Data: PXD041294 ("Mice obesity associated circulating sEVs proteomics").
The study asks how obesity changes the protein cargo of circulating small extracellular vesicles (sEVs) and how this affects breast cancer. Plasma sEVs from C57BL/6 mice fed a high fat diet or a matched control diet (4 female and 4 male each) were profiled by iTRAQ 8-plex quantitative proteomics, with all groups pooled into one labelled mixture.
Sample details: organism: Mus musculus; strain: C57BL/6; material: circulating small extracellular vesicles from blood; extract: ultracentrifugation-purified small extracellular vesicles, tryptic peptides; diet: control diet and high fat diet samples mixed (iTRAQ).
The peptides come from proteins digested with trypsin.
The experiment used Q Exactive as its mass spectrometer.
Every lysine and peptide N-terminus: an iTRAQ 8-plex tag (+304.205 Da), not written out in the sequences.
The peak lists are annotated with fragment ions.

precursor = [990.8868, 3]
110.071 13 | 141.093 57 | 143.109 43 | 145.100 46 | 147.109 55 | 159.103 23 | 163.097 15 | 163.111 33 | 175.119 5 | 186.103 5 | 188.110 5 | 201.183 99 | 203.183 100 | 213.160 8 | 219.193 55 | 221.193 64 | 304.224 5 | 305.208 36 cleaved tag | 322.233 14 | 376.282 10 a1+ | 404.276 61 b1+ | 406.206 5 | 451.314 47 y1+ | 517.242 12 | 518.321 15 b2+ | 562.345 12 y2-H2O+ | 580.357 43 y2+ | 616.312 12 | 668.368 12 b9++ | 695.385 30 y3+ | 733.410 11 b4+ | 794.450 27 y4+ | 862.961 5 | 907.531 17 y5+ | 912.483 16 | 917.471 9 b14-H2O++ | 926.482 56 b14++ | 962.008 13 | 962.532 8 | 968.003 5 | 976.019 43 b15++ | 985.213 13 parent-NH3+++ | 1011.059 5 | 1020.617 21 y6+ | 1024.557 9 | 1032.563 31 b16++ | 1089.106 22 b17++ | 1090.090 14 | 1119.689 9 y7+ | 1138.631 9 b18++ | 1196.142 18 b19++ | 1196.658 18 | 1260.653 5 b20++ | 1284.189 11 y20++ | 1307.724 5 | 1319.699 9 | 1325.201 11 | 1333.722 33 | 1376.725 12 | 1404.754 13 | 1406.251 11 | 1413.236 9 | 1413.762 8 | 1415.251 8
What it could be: {"VNTNYRP(+15.99)GLPFSGQVLLVDEK": "toss-up, 60%"}